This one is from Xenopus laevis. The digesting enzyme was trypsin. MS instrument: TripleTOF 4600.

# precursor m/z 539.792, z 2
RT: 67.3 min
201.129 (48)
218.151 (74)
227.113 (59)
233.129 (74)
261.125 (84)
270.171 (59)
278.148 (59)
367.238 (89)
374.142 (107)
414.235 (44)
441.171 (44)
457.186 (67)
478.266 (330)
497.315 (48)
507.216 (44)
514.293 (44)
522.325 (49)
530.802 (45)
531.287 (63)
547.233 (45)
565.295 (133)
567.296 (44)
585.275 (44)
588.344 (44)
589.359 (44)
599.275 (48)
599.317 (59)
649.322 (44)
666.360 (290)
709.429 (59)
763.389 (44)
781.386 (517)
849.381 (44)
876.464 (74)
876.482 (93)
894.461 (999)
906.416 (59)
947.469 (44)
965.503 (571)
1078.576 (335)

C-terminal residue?
Lysine, i.e. K.

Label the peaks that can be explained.
218.151 is y2, 478.266 is y4, 565.295 is y5, 666.360 is y6, 781.386 is y7, 894.461 is y8, 965.503 is y9, 514.293 is b5, 649.322 is y6-NH3, 876.464 is y8-H2O, 947.469 is y9-H2O, 531.287 is parent-NH3(2+), 233.129 is internal PY-CO, 261.125 is internal PY

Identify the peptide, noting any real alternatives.
1) IALDTSPYAK (99%)

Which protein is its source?
Mitochondrial inner membrane protease ATP23 homolog (atp23, Q7T0P7), residues 47 to 56 (shared; other genes: 1).

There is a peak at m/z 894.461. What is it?
The peak at m/z 894.461 is y8: the last 8 residues (LDTSPYAK), charge 1+.